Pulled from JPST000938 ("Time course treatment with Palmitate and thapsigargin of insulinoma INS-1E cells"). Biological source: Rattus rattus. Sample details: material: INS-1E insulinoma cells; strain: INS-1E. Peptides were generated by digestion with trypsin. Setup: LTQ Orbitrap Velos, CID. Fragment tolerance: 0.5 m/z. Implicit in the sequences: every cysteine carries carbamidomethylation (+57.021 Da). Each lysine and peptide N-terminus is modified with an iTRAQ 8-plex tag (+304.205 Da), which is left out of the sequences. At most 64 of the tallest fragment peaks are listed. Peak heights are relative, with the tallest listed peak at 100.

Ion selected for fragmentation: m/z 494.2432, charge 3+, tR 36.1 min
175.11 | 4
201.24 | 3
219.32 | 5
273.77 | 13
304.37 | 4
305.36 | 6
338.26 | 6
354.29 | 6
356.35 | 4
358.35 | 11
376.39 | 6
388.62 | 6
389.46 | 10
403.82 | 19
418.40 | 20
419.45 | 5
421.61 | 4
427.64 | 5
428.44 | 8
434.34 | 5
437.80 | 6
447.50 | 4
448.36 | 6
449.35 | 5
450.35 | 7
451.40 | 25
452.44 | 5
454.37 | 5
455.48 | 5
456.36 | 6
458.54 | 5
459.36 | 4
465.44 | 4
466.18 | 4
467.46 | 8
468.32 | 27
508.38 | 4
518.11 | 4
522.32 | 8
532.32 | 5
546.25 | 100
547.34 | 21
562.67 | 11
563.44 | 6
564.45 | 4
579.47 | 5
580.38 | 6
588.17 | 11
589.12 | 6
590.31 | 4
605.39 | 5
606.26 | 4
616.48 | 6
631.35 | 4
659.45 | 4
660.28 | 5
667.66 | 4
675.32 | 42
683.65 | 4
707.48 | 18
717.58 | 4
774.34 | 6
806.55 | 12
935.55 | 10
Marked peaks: y1 +R at 175.11, y4 +PNC at 546.25, y4²⁺ at 273.77, y5 +E at 675.32, y5²⁺ at 338.26, y6 +V at 774.34, y8²⁺ +EC at 532.32, b1 +L at 418.40, b3 +EC at 707.48, b4 +V at 806.55, b4²⁺ at 403.82, b5 +E at 935.55, b1 M+1 at 419.45
Hits:
* LECVEPNCR (confident)
Calculated mass: 1479.7117 Da
Precursor error: -2.6 ppm
Share of listed intensity explained: 44%
Bonds covered: 5 of 8
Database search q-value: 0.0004
Observed mass: 1479.708 Da